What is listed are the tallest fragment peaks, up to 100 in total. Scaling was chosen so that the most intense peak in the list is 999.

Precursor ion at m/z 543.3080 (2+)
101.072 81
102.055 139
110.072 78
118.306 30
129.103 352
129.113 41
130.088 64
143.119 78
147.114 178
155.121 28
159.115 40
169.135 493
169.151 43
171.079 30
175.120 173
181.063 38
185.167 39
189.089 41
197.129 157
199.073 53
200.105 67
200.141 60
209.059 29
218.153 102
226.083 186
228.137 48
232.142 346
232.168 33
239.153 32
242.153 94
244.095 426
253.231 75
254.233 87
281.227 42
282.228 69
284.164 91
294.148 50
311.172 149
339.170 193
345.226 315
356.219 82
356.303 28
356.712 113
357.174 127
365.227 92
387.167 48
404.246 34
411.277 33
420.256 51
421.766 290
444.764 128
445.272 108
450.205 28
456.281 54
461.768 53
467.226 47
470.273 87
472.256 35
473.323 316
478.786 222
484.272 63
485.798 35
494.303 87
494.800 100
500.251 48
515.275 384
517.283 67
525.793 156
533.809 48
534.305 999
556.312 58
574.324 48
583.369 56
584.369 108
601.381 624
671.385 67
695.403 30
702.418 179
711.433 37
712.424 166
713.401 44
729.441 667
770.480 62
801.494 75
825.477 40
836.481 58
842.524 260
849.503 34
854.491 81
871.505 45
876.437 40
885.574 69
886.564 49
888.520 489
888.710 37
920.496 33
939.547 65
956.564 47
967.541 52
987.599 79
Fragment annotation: 175.120: y1 +R, 232.142: y2 +G, 345.226: y3 +L, 473.323: y4 +K, 601.381: y5 +Q, 729.441: y6 +Q, 365.227: y6++, 842.524: y7 +L, 421.766: y7++, 956.564: y8 +N, 478.786: y8++, 244.095: b2 +EN, 357.174: b3 +L, 356.712: y6-NH3++, 939.547: y8-NH3, 470.273: y8-NH3++, 226.083: b2-H2O, 339.170: b3-H2O, 467.226: b4-H2O, 102.055: a1, 534.305: precursor-H2O++, 200.141: int. NL-CO, 228.137: int. NL, 242.153: int. LQ, 101.072: immonium Q, 129.113: immonium R
Top candidate: ENLQQKLGR
Certainty: very high
Lower-ranked matches: nothing close
Mods: none
Theoretical neutral mass: 1084.5989 Da
Precursor mass error: +2.3 ppm
Matched intensity: 49%
Protein: Ferredoxin (DEACI_1613, A0A8S0X4P3)
Position in protein: 17-25
Species: Acididesulfobacillus acetoxydans

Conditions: The sample analysed here came from Acididesulfobacillus acetoxydans. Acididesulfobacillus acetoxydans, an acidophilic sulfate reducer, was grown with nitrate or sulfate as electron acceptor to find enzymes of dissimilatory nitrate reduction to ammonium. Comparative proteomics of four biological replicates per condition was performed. The digesting enzyme was trypsin. For these measurements the instrument was Orbitrap Exploris 480 and fragmentation was done by HCD.